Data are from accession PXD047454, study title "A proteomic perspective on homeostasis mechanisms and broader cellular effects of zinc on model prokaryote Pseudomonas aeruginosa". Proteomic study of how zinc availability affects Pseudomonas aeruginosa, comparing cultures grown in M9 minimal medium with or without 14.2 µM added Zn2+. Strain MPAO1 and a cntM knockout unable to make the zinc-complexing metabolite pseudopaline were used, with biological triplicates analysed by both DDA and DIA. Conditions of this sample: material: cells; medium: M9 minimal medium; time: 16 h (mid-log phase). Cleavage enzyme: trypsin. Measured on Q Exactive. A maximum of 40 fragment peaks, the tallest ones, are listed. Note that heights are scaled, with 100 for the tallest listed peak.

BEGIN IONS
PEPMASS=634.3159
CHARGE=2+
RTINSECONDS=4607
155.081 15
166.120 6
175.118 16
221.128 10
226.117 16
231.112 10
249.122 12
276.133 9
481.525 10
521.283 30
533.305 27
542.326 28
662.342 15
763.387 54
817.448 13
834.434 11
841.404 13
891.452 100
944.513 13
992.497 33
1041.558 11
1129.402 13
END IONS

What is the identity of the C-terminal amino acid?
The residue is arginine (R).

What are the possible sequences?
{"GAFTGATESTLGR": "99%"}

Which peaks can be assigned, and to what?
891.45: y9; 763.39: y7; 992.50: y10; 533.31: y5; 175.12: y1; 662.34: y6; 249.12: int. FT; 834.43: y8; 231.11: int. FT-H2O; 221.13: int. FT-CO; 276.13: b3

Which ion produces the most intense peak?
Peak at m/z 891.452, assigned y9: the last 9 residues (GATESTLGR), charge 1+.

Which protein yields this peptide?
Alginate biosynthesis transcriptional regulatory protein AlgB (algB, P23747), residues 222 to 234.